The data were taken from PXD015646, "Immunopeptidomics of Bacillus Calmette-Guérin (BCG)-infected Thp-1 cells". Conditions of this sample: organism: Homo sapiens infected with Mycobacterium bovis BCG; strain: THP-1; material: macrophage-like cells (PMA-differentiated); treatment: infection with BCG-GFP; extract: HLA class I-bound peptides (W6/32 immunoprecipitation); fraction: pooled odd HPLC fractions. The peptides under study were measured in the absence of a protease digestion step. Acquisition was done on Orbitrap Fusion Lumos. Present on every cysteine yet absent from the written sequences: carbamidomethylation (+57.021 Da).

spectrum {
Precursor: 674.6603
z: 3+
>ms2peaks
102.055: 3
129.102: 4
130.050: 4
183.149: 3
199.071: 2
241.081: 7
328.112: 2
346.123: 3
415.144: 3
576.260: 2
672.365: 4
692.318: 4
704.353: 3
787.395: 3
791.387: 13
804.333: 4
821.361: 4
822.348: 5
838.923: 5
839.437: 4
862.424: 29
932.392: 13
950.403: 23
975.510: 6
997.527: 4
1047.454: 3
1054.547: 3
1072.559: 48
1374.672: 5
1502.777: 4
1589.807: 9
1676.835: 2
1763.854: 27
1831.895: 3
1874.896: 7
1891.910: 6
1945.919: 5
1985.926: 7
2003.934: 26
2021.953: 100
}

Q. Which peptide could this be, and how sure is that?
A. (ac)-SESSSKSSQPLASKQEKDG [very strong, 99%]

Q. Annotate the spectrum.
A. 102.055 a1, 130.050 b1, 241.081 b2-H2O, 328.112 b3-H2O, 346.123 b3, 415.144 b4-H2O, 576.260 y5, 704.353 y6, 791.387 y7, 804.333 b8-H2O, 822.348 b8, 838.923 y16^2+, 862.424 y8, 932.392 b9-H2O, 950.403 b9, 975.510 y9, 1047.454 b10, 1054.547 y10-H2O, 1072.559 y10, 1374.672 y13, 1502.777 y14, 1589.807 y15, 1676.835 y16, 1831.895 b17, 1874.896 y18-H2O, 2021.953 parent